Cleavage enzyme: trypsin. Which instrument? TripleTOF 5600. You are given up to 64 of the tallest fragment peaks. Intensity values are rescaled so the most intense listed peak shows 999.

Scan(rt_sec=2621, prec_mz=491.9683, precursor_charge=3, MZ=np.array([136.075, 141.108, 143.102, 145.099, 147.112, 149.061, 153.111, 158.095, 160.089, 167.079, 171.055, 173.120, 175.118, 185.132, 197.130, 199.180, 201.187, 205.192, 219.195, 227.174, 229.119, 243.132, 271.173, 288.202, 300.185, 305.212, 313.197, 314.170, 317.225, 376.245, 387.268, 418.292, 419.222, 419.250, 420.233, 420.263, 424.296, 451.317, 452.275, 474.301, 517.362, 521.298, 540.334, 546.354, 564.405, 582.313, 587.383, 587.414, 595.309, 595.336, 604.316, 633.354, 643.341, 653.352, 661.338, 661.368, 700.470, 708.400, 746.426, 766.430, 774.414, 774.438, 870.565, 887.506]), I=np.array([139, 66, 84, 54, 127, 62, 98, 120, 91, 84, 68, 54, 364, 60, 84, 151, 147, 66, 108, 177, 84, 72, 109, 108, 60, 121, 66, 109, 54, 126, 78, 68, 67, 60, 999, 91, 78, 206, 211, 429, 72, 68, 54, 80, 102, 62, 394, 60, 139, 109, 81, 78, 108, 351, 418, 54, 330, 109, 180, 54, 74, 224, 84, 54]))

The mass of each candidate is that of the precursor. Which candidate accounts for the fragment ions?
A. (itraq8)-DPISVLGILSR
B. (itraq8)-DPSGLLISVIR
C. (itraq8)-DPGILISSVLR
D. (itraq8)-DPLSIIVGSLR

B

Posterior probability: 99%
Identified fragments: 175.118 is y1 +R; 288.202 is y2 +I; 387.268 is y3 +V; 474.301 is y4 +S; 587.383 is y5 +I; 700.470 is y6 +L; 870.565 is y8 +GL; 420.233 is b1 +(itraq8)-D; 604.316 is b3 +PS; 661.338 is b4 +G; 774.438 is b5 +L; 887.506 is b6 +L; 158.095 is y1-NH3; 271.173 is y2-NH3; 643.341 is b4-H2O; 746.426 is a5; 199.180 is int. LL-CO; 227.174 is int. LL; 305.212 is intact tag